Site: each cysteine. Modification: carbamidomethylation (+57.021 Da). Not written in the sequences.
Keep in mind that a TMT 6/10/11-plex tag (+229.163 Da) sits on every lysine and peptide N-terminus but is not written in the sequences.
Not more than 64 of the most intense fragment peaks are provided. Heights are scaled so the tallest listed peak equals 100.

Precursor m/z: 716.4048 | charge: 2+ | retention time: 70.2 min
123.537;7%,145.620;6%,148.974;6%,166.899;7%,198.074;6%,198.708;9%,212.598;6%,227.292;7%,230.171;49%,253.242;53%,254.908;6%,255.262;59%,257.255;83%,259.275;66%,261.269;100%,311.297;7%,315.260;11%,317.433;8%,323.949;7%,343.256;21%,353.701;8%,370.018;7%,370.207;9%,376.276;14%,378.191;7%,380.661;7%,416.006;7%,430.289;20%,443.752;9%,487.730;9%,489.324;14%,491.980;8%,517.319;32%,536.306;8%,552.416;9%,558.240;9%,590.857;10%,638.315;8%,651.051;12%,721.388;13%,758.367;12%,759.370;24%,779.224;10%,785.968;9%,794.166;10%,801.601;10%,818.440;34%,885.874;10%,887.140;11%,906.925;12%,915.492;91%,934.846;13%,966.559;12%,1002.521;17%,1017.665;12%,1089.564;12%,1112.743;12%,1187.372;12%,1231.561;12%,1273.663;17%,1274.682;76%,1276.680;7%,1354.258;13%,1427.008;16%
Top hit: LSSPPGQCK
ID confidence: very strong, 99%
Modified residues: only the fixed ones
Theoretical neutral mass: 1430.7957 Da
Explained intensity: 28%
Bond coverage: 7 of 8
Precursor neutral mass: 1430.795 Da
Assignments:
123.537;7% [unknown],145.620;6% [unknown],148.974;6% [unknown],166.899;7% [unknown],198.074;6% [unknown],198.708;9% [unknown],212.598;6% [unknown],227.292;7% [unknown],230.171;49% [cleaved tag],253.242;53% [unknown],254.908;6% [unknown],255.262;59% [unknown],257.255;83% [unknown],259.275;66% [unknown],261.269;100% [unknown],311.297;7% [unknown],315.260;11% [a1+],317.433;8% [unknown],323.949;7% [unknown],343.256;21% [b1+],353.701;8% [unknown],370.018;7% [unknown],370.207;9% [unknown],376.276;14% [y1+],378.191;7% [unknown],380.661;7% [unknown],416.006;7% [unknown],430.289;20% [b2+],443.752;9% [unknown],487.730;9% [unknown],489.324;14% [a3+],491.980;8% [unknown],517.319;32% [b3+],536.306;8% [y2+],552.416;9% [unknown],558.240;9% [unknown],590.857;10% [unknown],638.315;8% [unknown],651.051;12% [unknown],721.388;13% [y4+],758.367;12% [unknown],759.370;24% [unknown],779.224;10% [unknown],785.968;9% [unknown],794.166;10% [unknown],801.601;10% [unknown],818.440;34% [y5+],885.874;10% [unknown],887.140;11% [unknown],906.925;12% [unknown],915.492;91% [y6+],934.846;13% [unknown],966.559;12% [unknown],1002.521;17% [y7+],1017.665;12% [unknown],1089.564;12% [y8+],1112.743;12% [unknown],1187.372;12% [unknown],1231.561;12% [unknown],1273.663;17% [unknown],1274.682;76% [unknown],1276.680;7% [unknown],1354.258;13% [unknown],1427.008;16% [unknown]

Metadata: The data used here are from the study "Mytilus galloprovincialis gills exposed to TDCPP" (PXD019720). Taxon: Mytilus galloprovincialis. Sample details: run type: fraction series; material: gills; mixed conditions: control, solvent control (acetone) and TDCPP 10 µg/L at 7 and 28 days; extract: high pH reversed-phase peptide fraction; fraction: fraction 6. Digested with trypsin. Instrument | LTQ Orbitrap Elite.